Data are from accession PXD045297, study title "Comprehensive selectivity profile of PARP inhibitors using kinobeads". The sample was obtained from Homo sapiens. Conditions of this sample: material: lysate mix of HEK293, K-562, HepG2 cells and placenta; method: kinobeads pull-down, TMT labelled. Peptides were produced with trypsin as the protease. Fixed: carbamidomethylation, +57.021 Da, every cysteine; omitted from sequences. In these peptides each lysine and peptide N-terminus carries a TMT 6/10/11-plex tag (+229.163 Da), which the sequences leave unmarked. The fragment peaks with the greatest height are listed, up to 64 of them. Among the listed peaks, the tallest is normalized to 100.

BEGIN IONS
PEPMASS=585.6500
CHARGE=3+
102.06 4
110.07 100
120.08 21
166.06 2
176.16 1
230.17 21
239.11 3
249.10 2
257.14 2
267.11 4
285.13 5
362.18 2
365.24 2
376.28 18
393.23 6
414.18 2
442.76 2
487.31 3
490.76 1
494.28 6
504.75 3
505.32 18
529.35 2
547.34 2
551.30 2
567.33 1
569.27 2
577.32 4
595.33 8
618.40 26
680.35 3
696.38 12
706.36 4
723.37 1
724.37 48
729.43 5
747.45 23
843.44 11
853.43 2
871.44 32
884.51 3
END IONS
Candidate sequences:
1. YTTEFHELEK: 0.99
Modifications: only the fixed ones | Formula: C75[13C]8H125N15[15N]2O24 | Theoretical neutral mass: 1753.9292 Da | Precursor mass error: -0.6 ppm | Cleavages seen: 9 of 9 | Neutral mass: 1753.928 Da
Identified fragments: y1 = 376.28; y2 = 505.32; y3 = 618.40; y4 = 747.45; y5 = 884.51; y5 2+ = 442.76; b1 = 393.23; b2 = 494.28; b3 = 595.33; b4 = 724.37; b5 = 871.44; b6 2+ = 504.75; b7 2+ = 569.27; y2-H2O = 487.31; y4-H2O = 729.43; b3-H2O = 577.32; b4-H2O = 706.36; b5-H2O = 853.43; a1 = 365.24; a3 = 567.33; a4 = 696.38; a5 = 843.44; internal-HE-CO = 239.11; internal-HE-H2O = 249.10; internal-FH-CO = 257.14; internal-HE = 267.11; internal-FH = 285.13; internal-EFH = 414.18; Imm-E = 102.06; Imm-H = 110.07; Imm-F = 120.08; whole tag = 230.17